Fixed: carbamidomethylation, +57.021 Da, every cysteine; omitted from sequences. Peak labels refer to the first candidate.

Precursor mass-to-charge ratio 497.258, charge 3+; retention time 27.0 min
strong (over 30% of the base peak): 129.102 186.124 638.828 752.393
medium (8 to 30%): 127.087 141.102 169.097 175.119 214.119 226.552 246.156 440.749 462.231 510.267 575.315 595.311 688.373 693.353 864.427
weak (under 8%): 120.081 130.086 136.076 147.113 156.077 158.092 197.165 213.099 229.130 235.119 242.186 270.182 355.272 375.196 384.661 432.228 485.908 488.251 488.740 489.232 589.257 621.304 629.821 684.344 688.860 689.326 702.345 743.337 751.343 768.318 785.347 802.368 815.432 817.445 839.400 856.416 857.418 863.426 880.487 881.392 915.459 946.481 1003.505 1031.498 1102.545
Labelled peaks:
175.119,y1 +R
246.156,y2 +A
375.196,y3 +E
462.231,y4 +S
575.315,y5 +I
817.445,y7 +EI
946.481,y8 +E
595.311,y10++ +SR
638.828,y11++ +S
214.119,b2 +NV
802.368,b7
915.459,b8 +I
158.092,y1-NH3
229.130,y2-NH3
629.821,y11-H2O++
785.347,b7-NH3
186.124,a2
Call: NVSSREEIISEAR [high]
Modified residues: none | Bond coverage: 10 of 12 | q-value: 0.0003 | Source protein: 1-phosphofructokinase (Ferpe_1774, H9UE84) | Protein's organism: Fervidobacterium pennivorans | Observed mass: 1488.752 Da | Order not fixed by the main ion series: N1-V2, S4-R5
Likely co-fragmented peptide: IKIEYATR (2+, m/z 497.29): b2 242.186, b3 355.272, y4 510.267, y6 752.393, y7 880.487

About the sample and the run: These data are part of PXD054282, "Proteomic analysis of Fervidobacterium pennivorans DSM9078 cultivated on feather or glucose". Taxon: Fervidobacterium pennivorans DSM 9078. Sample details: strain: DSM 9078; genome: CP003260. Proteins were cut into peptides with trypsin. Instrument used: Orbitrap Exploris 480.